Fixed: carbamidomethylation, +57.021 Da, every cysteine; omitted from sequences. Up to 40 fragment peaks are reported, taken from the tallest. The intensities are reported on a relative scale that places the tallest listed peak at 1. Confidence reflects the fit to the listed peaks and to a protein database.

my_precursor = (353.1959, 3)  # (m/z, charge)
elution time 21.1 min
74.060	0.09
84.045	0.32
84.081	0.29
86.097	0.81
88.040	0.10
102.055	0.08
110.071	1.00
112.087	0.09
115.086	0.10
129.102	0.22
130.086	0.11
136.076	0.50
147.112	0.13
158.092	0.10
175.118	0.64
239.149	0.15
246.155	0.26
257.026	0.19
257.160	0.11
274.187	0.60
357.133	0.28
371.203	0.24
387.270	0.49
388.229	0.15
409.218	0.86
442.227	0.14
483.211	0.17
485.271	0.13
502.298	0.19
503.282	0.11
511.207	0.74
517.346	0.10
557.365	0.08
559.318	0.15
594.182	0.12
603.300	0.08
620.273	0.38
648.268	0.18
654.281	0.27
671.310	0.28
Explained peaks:
imm L/I: 86.097
y(1): 175.118
y(2): 274.187
y(3): 387.270
imm Q-NH3: 84.045
b(6): 671.310
b(6)-NH3: 654.281
b(3): 371.203
y(4): 502.298
b(2)-NH3: 239.149
y(5): 559.318
y(4)-NH3: 485.271
y(2)-NH3: 257.160
imm D: 88.040
y(1)-NH3: 158.092
imm R-NH3: 112.087
Suggested sequence: VRDQGDIVR (99%)
Chemical formula: C43H76N16O15
Precursor error: -1.6 ppm
Explained intensity: 42%
Cleavages seen: 6 of 8
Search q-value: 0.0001
Organism: Schistosoma mansoni
Stretches of unproven order: V1-D3

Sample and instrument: Biological source: Schistosoma mansoni. Sample details: material: esophageal fragment of adult worm; time: adult, 45 days after mouse infection. enzyme=trypsin. For these measurements the instrument was Q Exactive HF.